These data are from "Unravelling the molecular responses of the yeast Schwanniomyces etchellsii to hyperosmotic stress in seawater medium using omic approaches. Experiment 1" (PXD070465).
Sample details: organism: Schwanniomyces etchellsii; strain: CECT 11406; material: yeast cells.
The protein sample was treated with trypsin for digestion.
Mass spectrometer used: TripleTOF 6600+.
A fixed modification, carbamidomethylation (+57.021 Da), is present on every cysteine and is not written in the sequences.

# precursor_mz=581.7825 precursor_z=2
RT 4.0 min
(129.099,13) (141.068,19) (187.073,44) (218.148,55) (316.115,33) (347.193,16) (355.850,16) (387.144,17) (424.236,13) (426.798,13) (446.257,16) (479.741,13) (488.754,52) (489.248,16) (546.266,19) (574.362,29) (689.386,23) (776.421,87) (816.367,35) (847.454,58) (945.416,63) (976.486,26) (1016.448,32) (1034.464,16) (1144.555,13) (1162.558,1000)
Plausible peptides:
* ADEASDKVEAK	secure, 99%
Formula: C47H79N13O21
Monoisotopic mass: 1161.5513 Da
Error: -0.8 ppm
Explained intensity: 94%
Observed mass: 1161.550 Da
Residues the ladder does not order: none
Peak annotations:
187.073,b2
218.148,y2
316.115,b3
347.193,y3
387.144,b4
424.236,y8++
446.257,y4
479.741,y9-H2O++
488.754,y9++
546.266,y10++
574.362,y5
689.386,y6
776.421,y7
816.367,b8
847.454,y8
945.416,b9
976.486,y9
1016.448,b10
1162.558,prec